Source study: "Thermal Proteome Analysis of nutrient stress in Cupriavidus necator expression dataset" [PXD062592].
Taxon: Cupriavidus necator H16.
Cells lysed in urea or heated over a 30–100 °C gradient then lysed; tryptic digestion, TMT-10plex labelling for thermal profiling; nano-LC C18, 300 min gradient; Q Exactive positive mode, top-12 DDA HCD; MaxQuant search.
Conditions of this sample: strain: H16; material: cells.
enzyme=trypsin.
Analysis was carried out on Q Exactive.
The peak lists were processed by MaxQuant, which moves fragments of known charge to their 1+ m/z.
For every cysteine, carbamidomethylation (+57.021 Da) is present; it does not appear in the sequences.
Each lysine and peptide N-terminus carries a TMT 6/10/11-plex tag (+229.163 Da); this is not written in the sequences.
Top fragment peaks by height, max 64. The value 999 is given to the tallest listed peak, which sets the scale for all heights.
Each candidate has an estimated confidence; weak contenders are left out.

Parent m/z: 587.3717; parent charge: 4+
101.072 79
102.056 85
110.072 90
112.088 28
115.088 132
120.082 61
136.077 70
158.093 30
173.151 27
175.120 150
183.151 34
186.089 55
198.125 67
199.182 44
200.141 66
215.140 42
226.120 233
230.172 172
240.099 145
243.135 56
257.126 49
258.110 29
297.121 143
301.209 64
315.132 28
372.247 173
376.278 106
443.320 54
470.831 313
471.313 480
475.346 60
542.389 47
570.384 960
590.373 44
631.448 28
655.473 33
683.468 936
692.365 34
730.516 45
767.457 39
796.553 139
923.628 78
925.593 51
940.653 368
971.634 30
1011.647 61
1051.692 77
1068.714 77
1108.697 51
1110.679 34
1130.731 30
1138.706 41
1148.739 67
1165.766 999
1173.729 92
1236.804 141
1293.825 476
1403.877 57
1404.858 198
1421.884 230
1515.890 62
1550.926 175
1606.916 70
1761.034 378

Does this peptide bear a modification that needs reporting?
No modification to report.

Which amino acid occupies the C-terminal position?
Arginine (R)

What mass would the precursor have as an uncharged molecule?
Applying (m/z − 1.00728) × 4 yields 2345.458 Da.

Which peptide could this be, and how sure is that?
#1 AAVVLIEQGAPQPIVVKR, very high, 99%

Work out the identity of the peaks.
1165.766 -> y8, 570.384 -> b4, 683.468 -> b5, 471.313 -> b3, 1293.825 -> y10, 940.653 -> y6, 470.831 -> y6²⁺, 226.120 -> int PQ, 1421.884 -> y11, 1404.858 -> y11-NH3, 1550.926 -> y12, 372.247 -> b2, 230.172 -> cleaved tag, 175.120 -> y1, 240.099 -> int EQ-H2O, 297.121 -> int EQG-H2O, 1236.804 -> y9, 796.553 -> b6, 102.056 -> imm(E), 101.072 -> imm(Q), 923.628 -> y6-NH3, 1068.714 -> y7, 1051.692 -> y7-NH3, 198.125 -> int PQ-CO, 1148.739 -> y8-NH3, 301.209 -> b1, 243.135 -> int IE, 186.089 -> int QG, 443.320 -> a3, 925.593 -> b7, 257.126 -> int QGA, 542.389 -> a4, 730.516 -> y4, 215.140 -> int IE-CO, 767.457 -> y12-NH3²⁺, 1110.679 -> b9, 655.473 -> a5, 158.093 -> y1-NH3, 258.110 -> int EQ, 631.448 -> y3, 315.132 -> int EQG, 112.088 -> imm(R-NH3)

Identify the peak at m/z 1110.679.
Ion b9 is the peak at m/z 1110.679: the first 9 residues (AAVVLIEQG), charge 1+.